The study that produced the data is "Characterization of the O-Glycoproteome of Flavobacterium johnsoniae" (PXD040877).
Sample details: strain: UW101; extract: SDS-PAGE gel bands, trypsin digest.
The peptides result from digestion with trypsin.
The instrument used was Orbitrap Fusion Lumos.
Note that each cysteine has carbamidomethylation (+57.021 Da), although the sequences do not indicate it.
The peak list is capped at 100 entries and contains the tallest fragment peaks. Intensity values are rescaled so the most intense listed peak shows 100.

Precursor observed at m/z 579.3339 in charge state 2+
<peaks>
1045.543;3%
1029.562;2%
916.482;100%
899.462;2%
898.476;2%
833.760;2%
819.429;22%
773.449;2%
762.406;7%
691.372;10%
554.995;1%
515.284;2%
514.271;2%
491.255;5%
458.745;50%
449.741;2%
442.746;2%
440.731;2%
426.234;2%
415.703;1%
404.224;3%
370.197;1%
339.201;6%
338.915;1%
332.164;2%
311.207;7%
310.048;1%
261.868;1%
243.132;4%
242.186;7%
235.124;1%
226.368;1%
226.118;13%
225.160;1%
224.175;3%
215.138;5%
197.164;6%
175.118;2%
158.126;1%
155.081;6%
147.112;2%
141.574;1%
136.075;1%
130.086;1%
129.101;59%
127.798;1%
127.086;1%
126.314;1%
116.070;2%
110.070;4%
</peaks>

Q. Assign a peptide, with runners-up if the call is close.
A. KIPGALSSGTAR
Match probability: 99%
Runners-up: none

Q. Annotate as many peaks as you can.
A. internal-PG-CO 127.09, internal-PG 155.08, y1+ 175.12, b2-H2O+ 224.18, b2-NH3+ 225.16, internal-PGA 226.12, b2+ 242.19, internal-IPGA 339.20, y4+ 404.22, internal-PGALS 426.23, y10-H2O++ 449.74, y10++ 458.75, y5+ 491.26, y11++ 515.28, y7+ 691.37, y8+ 762.41, y9+ 819.43, y10-H2O+ 898.48, y10-NH3+ 899.46, y10+ 916.48, y11+ 1029.56

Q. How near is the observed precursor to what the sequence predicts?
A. Theoretical m/z 579.3355; mass error -2.7 ppm.

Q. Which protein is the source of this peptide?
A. S-adenosyl-L-methionine-dependent methyltransferase (Fjoh_1821, A5FIW1), residues 66 to 77.

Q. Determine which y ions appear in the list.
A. y1, y4, y5, y7, y8, y9, y10 and y11.

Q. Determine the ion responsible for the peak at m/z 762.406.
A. m/z 762.406 represents y8+, namely the last 8 residues (ALSSGTAR), charge 1+.